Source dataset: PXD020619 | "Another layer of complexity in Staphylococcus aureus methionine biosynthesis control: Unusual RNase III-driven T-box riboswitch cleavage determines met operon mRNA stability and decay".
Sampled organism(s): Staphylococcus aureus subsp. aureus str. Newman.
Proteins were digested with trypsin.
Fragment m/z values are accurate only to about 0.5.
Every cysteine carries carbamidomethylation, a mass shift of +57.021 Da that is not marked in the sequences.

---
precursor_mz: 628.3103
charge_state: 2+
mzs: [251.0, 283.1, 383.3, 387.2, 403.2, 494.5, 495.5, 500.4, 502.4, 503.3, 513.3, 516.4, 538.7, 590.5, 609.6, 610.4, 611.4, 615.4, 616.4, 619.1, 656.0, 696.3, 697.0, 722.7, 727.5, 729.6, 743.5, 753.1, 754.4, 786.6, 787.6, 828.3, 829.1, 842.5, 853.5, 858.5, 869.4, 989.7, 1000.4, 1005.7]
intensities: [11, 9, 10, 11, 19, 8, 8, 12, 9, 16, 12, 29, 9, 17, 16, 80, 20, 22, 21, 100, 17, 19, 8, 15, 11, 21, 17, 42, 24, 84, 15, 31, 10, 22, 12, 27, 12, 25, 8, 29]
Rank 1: YSFDQVIM(ox)TK(+8)
Match probability: 0.99
PTMs: oxidation on M8 and a heavy SILAC label on K10; Monoisotopic mass: 1254.6046 Da; Precursor mass error: +1.2 ppm; Backbone bonds with an ion: 7 of 9; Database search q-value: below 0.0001; Protein's organism: Staphylococcus aureus; Measured neutral mass: 1254.606 Da; Residues the ladder does not order: Y1-S2, T9-K10
Identified fragments:
| m/z | ion |
|---|---|
| 251.0 | b2 |
| 403.2 | y3 |
| 494.5 | y8-H2O 2+ |
| 503.3 | y8 2+ |
| 513.3 | b4 |
| 516.4 | y4 |
| 615.4 | y5 |
| 619.1 | precursor-H2O 2+ |
| 743.5 | y6 |
| 853.5 | b7 |
| 858.5 | y7 |
| 1000.4 | b8 |
| 1005.7 | y8 |